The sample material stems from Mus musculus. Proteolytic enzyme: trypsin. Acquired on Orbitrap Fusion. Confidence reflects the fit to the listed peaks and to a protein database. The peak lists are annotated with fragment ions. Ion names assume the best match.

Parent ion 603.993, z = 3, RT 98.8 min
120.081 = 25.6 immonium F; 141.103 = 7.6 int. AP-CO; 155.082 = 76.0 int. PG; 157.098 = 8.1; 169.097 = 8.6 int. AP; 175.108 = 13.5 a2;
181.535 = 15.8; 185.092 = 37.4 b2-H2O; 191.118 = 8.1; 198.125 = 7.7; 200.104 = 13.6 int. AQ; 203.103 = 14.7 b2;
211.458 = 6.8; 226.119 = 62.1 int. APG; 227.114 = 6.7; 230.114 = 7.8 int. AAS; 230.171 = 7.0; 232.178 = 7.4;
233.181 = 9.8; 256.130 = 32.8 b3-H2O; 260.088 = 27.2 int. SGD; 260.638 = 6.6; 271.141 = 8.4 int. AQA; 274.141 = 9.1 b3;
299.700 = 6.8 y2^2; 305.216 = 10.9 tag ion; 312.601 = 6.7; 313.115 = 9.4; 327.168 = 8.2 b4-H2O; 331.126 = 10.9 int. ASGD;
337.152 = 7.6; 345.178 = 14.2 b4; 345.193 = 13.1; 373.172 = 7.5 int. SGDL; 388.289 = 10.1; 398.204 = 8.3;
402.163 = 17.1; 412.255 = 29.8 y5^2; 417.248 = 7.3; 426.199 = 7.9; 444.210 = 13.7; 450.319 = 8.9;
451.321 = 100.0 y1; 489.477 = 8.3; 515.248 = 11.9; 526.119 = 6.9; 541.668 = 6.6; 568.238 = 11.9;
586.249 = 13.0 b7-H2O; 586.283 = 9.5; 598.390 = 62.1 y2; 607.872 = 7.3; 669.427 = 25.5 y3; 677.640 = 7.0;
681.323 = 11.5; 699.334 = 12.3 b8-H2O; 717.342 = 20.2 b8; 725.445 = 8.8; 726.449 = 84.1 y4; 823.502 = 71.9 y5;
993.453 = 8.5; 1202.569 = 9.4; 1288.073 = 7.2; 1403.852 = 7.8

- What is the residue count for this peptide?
  16 amino acid residues.

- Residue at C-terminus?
  Lysine (K)

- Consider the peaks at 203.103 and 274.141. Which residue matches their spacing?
  The spacing comes out at 71.038. That corresponds to alanine (A), residue mass 71.037.

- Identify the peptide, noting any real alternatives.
  TTAASGDLAQAPGAFK[+304.2071]
Match confidence: 99%